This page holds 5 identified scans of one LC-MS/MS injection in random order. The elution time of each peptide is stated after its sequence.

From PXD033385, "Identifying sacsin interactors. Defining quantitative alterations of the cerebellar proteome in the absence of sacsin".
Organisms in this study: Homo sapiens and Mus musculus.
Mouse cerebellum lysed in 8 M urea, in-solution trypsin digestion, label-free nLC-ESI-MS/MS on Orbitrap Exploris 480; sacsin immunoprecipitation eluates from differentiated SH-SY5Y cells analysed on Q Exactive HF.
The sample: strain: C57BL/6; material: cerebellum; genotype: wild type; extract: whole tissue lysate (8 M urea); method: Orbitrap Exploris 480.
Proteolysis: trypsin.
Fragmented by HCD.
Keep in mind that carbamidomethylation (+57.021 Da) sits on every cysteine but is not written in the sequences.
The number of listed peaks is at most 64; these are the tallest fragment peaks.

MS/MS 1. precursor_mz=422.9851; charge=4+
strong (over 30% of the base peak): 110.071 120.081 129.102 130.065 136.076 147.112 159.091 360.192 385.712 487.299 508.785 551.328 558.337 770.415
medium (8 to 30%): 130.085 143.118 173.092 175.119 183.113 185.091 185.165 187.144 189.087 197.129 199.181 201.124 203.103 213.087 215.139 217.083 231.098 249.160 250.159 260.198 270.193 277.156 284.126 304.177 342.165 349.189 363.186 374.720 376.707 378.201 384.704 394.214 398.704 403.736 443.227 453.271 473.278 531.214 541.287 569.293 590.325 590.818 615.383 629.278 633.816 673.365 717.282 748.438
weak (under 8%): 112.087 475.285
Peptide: LYTLVLTDPDAPSRK
Reliability: very high
Ion assignments:
- 147.112: y1 +K
- 487.299: y4 +PSR
- 558.337: y5 +A
- 673.365: y6 +D
- 770.415: y7 +P
- 385.712: y7^2+
- 443.227: y8^2+ +D
- 277.156: b2 +LY
- 378.201: b3 +T
- 129.102: y1-H2O
- 130.085: y1-NH3
- 376.707: y7-H2O^2+
- 541.287: y10-H2O^2+
- 590.818: y11-H2O^2+
- 360.192: b3-H2O
- 473.278: b4-H2O
- 249.160: a2
- 284.126: internal-PDA
- 112.087: imm. R-NH3
- 136.076: imm. Y
RT: 45.6 min

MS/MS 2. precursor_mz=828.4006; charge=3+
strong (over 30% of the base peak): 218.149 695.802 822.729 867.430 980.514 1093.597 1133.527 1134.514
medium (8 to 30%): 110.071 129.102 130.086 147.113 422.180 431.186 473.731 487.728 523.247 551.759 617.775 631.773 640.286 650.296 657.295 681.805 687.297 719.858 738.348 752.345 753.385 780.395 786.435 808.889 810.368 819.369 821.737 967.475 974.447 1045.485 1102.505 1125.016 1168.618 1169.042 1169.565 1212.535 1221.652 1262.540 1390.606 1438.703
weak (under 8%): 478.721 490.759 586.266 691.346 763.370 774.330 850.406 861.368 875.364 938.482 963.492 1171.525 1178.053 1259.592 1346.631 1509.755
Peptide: MFDRHSSLAGCQIINYRTDAK
Reliability: very high
Ion assignments:
- 147.113: y1 +K
- 218.149: y2 +A
- 753.385: y6
- 867.430: y7 +N
- 980.514: y8 +I
- 490.759: y8^2+
- 1093.597: y9 +I
- 1221.652: y10 +Q
- 691.346: y11^2+ +C
- 1438.703: y12 +G
- 719.858: y12^2+
- 1509.755: y13 +A
- 967.475: y17^2+
- 687.297: b5
- 774.330: b6 +S
- 861.368: b7 +S
- 431.186: b7^2+
- 974.447: b8 +L
- 487.728: b8^2+
- 1045.485: b9 +A
- 523.247: b9^2+
- 1102.505: b10 +G
- 551.759: b10^2+
- 1262.540: b11 +C
- 631.773: b11^2+
- 1390.606: b12 +Q
- 695.802: b12^2+
- 752.345: b13^2+ +I
- 808.889: b14^2+ +I
- 1133.527: b19^2+
- 1169.042: b20^2+ +A
- 129.102: y1-H2O
- 130.086: y1-NH3
- 850.406: y7-NH3
- 963.492: y8-NH3
- 422.180: b7-H2O^2+
- 478.721: b8-H2O^2+
- 1125.016: b19-NH3^2+
- 822.729: precursor-NH3^3+
- 110.071: imm. H
RT: 36.4 min

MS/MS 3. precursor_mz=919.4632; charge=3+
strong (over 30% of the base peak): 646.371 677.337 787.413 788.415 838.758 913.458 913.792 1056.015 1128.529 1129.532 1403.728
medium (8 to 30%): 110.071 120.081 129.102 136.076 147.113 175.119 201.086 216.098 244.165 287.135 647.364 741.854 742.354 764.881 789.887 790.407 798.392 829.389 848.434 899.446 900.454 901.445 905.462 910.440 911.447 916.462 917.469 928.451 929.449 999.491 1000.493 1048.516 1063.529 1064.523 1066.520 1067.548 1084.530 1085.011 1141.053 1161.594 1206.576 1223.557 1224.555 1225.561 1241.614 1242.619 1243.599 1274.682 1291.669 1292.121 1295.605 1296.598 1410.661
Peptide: IENHEGVRRFDEILEASDGIMVAR
Reliability: very high
Ion assignments:
- 175.119: y1 +R
- 646.371: y6
- 848.434: y8 +SD
- 1048.516: y10 +EA
- 1161.594: y11 +L
- 1274.682: y12 +I
- 1403.728: y13 +E
- 911.447: y16^2+ +RFD
- 1067.548: y19^2+ +GVR
- 838.758: y22^3+ +NHE
- 677.337: b11^2+
- 741.854: b12^2+ +E
- 798.392: b13^2+ +I
- 1056.015: b18^2+
- 1084.530: b19^2+ +G
- 1141.053: b20^2+ +I
- 1206.576: b21^2+ +M
- 901.445: y9-H2O
- 917.469: b8-H2O
- 789.887: b13-NH3^2+
- 910.440: b15-H2O^2+
- 913.458: precursor-H2O^3+
- 913.792: precursor-NH3^3+
- 201.086: internal-EA
- 110.071: imm. H
- 120.081: imm. F
- 742.354: b12^2+ iso1
RT: 58.9 min

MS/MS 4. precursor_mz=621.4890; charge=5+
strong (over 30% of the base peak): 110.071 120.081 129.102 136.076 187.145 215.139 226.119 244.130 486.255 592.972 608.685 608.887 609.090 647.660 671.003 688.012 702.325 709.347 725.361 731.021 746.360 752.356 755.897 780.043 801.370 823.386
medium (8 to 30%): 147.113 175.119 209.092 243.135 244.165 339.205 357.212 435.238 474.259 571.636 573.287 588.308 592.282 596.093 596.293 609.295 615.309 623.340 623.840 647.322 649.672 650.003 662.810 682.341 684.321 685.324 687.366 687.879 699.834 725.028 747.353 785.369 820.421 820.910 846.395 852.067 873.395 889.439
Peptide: DKLESEM[Oxidation]EDAYHEHQANLLRQDLM[Oxidation]R
Reliability: very high
Ion assignments:
- 175.119: y1 +R
- 435.238: y3 +LM[Oxidation]
- 474.259: y7^2+
- 623.340: y10^2+ +ANL
- 687.366: y11^2+ +Q
- 755.897: y12^2+ +H
- 820.421: y13^2+ +E
- 592.972: y14^3+ +H
- 647.322: y15^3+ +Y
- 671.003: y16^3+ +A
- 709.347: y17^3+ +D
- 752.356: y18^3+ +E
- 801.370: y19^3+ +M[Oxidation]
- 873.395: y21^3+ +SE
- 244.130: b2 +DK
- 357.212: b3 +L
- 486.255: b4 +E
- 573.287: b5 +S
- 702.325: b6 +E
- 852.067: b21^3+
- 226.119: b2-H2O
- 339.205: b3-H2O
- 684.321: b6-H2O
- 785.369: b7-CH4SO
- 215.139: internal-LE-CO
- 243.135: internal-LE
- 110.071: imm. H
- 136.076: imm. Y
- 623.840: y10^2+ iso1
- 647.660: y15^3+ iso1
RT: 53.5 min

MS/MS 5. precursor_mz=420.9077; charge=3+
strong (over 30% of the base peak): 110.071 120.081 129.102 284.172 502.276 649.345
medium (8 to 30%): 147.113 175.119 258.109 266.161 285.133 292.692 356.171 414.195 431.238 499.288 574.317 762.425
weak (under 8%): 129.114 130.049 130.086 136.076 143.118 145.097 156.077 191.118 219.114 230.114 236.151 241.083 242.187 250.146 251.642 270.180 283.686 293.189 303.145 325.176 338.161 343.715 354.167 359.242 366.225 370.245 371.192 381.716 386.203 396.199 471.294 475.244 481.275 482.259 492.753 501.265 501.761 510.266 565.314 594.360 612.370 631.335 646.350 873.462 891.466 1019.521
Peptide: LKQELFAFHK
Reliability: very high
Ion assignments:
- 147.113: y1 +K
- 284.172: y2 +H
- 431.238: y3 +F
- 502.276: y4 +A
- 251.642: y4^2+
- 649.345: y5 +F
- 325.176: y5^2+
- 762.425: y6 +L
- 381.716: y6^2+
- 891.466: y7 +E
- 1019.521: y8 +Q
- 510.266: y8^2+
- 574.317: y9^2+ +K
- 242.187: b2 +LK
- 370.245: b3 +Q
- 499.288: b4 +E
- 250.146: b4^2+
- 612.370: b5 +L
- 129.102: y1-H2O
- 130.086: y1-NH3
- 266.161: y2-H2O
- 873.462: y7-H2O
- 501.265: y8-H2O^2+
- 501.761: y8-NH3^2+
- 565.314: y9-H2O^2+
- 481.275: b4-H2O
- 482.259: b4-NH3
- 594.360: b5-H2O
- 471.294: a4
- 191.118: internal-FA-CO
- 219.114: internal-FA
- 230.114: internal-QE-CO
- 258.109: internal-QE
- 285.133: internal-FH
- 356.171: internal-AFH
- 371.192: internal-QEL
- 386.203: internal-KQE
- 110.071: imm. H
- 120.081: imm. F
RT: 32.5 min